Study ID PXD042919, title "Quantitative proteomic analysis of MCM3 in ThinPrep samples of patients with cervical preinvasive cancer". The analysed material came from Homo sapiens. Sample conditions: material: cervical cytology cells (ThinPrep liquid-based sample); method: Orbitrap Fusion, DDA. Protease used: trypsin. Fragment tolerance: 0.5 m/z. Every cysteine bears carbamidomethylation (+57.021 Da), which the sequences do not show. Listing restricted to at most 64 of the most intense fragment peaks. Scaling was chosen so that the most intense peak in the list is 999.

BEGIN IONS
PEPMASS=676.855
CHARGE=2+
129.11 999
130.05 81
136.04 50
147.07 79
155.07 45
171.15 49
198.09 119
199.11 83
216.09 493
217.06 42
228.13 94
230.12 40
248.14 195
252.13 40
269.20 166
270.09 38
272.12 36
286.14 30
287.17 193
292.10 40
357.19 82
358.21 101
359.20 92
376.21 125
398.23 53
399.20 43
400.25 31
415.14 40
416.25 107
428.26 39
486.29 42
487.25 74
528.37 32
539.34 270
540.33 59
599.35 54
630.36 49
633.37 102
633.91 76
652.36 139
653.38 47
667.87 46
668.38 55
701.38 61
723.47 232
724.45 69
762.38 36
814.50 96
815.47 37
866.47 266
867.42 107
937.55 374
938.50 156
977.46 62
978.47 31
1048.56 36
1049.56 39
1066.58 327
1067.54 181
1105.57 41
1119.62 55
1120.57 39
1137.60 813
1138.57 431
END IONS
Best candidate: SKAEAE(+14.02)ALYQTK (0.90)
PTMs: methylation on E6
Molecular formula: C59H97N15O21
Explained intensity: 85%
Bonds covered: 11 of 11
Annotated peaks:
129.11,y1-H2O
136.04,immonium Y
147.07,y1
198.09,b2-H2O
216.09,b2
230.12,y2-H2O
248.14,y2
269.20,b3-H2O
287.17,b3
358.21,y3-H2O
376.21,y3
398.23,b4-H2O
416.25,b4
487.25,b5
539.34,y4
540.33,y4 M+1
630.36,b6
633.37,y11++
652.36,y5
653.38,y5 M+1
667.87,precursor-H2O++
701.38,b7
723.47,y6
724.45,y6 M+1
814.50,b8
815.47,b8 M+1
866.47,y7
867.42,y7 M+1
937.55,y8
938.50,y8 M+1
977.46,b9
978.47,b9 M+1
1048.56,y9-H2O
1049.56,y9-NH3
1066.58,y9
1067.54,y9 M+1
1105.57,b10
1119.62,y10-H2O
1137.60,y10
1138.57,y10 M+1